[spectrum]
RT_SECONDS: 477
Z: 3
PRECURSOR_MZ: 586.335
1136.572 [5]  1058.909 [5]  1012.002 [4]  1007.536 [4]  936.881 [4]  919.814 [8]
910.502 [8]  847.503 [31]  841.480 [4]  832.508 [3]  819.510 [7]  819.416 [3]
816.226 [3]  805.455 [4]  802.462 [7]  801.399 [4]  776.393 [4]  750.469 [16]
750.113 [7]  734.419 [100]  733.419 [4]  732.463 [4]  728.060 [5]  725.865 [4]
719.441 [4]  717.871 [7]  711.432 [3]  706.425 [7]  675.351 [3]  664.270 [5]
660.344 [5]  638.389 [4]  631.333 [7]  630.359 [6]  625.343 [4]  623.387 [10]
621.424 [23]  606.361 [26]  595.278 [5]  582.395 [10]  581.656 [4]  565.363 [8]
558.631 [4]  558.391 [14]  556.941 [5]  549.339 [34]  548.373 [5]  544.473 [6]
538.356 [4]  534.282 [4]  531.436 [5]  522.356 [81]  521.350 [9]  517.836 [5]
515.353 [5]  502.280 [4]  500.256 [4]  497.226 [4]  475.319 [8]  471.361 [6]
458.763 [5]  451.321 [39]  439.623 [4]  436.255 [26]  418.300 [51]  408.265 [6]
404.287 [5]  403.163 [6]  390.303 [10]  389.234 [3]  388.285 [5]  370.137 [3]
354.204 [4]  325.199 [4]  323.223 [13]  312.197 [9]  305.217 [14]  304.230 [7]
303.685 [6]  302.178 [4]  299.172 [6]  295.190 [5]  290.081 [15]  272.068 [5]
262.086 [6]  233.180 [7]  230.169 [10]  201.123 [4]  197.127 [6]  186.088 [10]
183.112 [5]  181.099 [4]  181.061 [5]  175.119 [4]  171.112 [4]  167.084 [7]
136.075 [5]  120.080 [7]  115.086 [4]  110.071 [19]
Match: [+304.2071]-MIGQIC[+57.0215]EVAK[+304.2071]
Assignment confidence: 99%
Modified residues: a TMTpro tag on the N-terminus, carbamidomethylation on C6 and a TMTpro tag on K10
Molecular formula: C64[13C]14H135N15[15N]4O21S2
Intensity explained: 51%
Backbone bonds with an ion: 9 of 9
Protein: Tuberin (TSC2, P49815)
Residues: 60-69
Taxon: Homo sapiens
Measured neutral mass: 1755.983 Da
Order not shown by the fragments: none
Interpreted peaks: 171.112 (int. IG), 186.088 (int. GQ), 262.086 (int. C[+57.0215]E-CO), 272.068 (int. C[+57.0215]E-H2O), 290.081 (int. C[+57.0215]E), 299.172 (int. IGQ), 305.217 (cleaved tag), 403.163 (int. IC[+57.0215]E), 436.255 (b1), 451.321 (y1), 521.350 (a2), 522.356 (y2), 549.339 (b2), 606.361 (b3), 621.424 (y3), 706.425 (a4), 732.463 (y4-H2O), 734.419 (b4), 750.469 (y4), 819.510 (a5), 847.503 (b5), 910.502 (y5), 1007.536 (b6), 1136.572 (b7)

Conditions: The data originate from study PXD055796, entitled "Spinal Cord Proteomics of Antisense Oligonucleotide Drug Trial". The analysed material came from Homo sapiens. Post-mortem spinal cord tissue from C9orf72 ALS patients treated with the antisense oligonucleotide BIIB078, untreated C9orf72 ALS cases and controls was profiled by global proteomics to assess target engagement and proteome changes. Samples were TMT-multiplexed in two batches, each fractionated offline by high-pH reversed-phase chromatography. The sample: run type: fraction series; material: spinal cord tissue; extract: high-pH reversed-phase peptide fraction; fraction: 06. The protease here was trypsin. Instrument used: Orbitrap Astral. Fragmentation used: HCD.